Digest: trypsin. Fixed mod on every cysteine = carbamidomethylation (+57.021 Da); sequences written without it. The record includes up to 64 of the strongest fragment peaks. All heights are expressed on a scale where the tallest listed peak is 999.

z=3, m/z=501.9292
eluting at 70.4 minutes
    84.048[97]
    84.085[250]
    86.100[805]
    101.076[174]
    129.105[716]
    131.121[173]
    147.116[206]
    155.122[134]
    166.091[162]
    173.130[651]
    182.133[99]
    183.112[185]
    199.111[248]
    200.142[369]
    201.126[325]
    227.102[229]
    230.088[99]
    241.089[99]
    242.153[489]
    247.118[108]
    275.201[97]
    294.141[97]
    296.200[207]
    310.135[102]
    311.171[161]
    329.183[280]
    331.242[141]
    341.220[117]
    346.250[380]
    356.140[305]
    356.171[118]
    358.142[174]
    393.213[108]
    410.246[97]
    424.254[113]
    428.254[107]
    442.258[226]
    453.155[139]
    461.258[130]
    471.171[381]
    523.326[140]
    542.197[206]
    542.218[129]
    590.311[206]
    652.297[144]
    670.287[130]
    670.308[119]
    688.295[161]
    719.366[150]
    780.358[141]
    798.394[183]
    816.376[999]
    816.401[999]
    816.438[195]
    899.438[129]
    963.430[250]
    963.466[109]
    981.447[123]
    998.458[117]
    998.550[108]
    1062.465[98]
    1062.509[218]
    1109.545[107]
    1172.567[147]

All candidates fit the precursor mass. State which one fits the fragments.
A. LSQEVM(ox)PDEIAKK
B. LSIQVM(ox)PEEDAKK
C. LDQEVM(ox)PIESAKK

(B)
For the b and y ions, the match counts are 3 for A, 8 for B and 1 for C.

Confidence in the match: 99%
Labelled peaks: 816.401 (y7) | 173.130 (a2) | 471.171 (internal PEED) | 346.250 (y3) | 201.126 (b2) | 329.183 (internal SIQ) | 963.430 (y8) | 442.258 (b4) | 1062.509 (y9) | 296.200 (b3-H2O) | 590.311 (y5) | 183.112 (b2-H2O) | 798.394 (y7-H2O) | 311.171 (internal SIQ-H2O) | 719.366 (y6) | 1172.567 (y10-H2O) | 523.326 (b5-H2O) | 899.438 (y8-CH4SO) | 424.254 (b4-H2O)